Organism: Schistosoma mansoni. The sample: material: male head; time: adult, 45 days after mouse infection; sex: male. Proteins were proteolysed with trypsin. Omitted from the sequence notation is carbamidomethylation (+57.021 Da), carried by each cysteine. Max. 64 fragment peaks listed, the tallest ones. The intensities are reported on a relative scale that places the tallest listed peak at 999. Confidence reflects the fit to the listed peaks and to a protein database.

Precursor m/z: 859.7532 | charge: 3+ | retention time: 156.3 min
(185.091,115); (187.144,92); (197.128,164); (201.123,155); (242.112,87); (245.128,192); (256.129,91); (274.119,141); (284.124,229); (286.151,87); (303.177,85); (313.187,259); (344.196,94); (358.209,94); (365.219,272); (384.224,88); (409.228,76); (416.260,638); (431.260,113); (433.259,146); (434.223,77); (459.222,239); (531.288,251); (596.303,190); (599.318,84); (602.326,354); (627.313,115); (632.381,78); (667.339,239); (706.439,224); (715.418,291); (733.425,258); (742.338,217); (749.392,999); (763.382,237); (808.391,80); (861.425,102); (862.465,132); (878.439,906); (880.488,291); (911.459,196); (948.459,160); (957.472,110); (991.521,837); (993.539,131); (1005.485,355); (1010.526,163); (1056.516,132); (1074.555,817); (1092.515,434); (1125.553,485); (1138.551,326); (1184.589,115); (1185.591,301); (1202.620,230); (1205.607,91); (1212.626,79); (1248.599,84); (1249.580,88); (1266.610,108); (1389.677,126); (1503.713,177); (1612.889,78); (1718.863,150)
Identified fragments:
749.392	y6
878.439	y7
991.521	y8
1074.555	y9-CH4SO
416.260	y3
1125.553	b11
602.326	y5
1138.551	y9
313.187	int. PSK
531.288	y4
459.222	int. PFVD
667.339	b7
1202.620	y10-CH4SO
284.124	int. PGE
911.459	b9
245.128	int. PF
596.303	int. PSKPGE
1503.713	y12-CH4SO
1010.526	b10
185.091	int. PS
627.313	int. PGEPFV
1266.610	y10
344.196	int. PFV
256.129	b3
1249.580	y10-NH3
384.224	b4
286.151	y2-NH3
303.177	y2
1248.599	y10-H2O
Best match: APSKPGEPFVDWQM[Oxidation]LEFADIQR
Certainty: firm
Modifications: oxidation on M14; Precursor error: +0.3 ppm; Share of listed intensity explained: 60%; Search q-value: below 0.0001; Measured neutral mass: 2576.238 Da; Order taken from the database: A1-S3, P5-E7, P8-F9, Q21-R22